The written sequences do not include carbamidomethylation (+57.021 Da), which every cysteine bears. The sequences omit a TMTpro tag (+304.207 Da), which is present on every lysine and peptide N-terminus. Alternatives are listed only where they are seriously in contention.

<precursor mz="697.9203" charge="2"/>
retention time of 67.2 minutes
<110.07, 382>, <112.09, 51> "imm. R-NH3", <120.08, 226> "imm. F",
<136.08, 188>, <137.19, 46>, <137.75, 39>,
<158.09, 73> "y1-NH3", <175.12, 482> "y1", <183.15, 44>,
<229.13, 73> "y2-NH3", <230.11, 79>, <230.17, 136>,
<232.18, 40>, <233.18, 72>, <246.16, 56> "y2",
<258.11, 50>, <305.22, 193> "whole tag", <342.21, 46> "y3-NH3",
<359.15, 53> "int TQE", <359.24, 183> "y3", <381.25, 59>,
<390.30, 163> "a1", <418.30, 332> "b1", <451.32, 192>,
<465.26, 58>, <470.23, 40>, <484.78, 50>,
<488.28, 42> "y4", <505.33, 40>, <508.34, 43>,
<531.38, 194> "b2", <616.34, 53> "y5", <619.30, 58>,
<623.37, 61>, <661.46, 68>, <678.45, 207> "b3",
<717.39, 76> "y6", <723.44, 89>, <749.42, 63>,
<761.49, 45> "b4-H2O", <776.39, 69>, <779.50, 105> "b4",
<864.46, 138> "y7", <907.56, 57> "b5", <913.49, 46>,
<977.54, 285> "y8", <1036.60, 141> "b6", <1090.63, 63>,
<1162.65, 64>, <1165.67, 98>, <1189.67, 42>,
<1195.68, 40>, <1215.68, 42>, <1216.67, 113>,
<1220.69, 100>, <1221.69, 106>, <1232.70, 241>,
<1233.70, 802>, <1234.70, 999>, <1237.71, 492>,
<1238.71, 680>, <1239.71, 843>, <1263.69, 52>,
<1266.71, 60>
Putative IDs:
1) ILFTQELAR [99%]
PTMs: only the fixed ones
Molecular formula: C58[13C]7H108N14[15N]2O17
Calculated mass: 1393.8254 Da
Precursor error: +0.5 ppm
Bonds covered: 8 of 8
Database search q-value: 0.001
Measured neutral mass: 1393.826 Da
Termini: one end was not made by the enzyme
Order not shown by the fragments: none

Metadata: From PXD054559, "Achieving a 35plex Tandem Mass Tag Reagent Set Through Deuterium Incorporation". This one is from Homo sapiens. Experimental condition: material: cells. Enzymatic digestion was performed using trypsin. Dissociation method: HCD.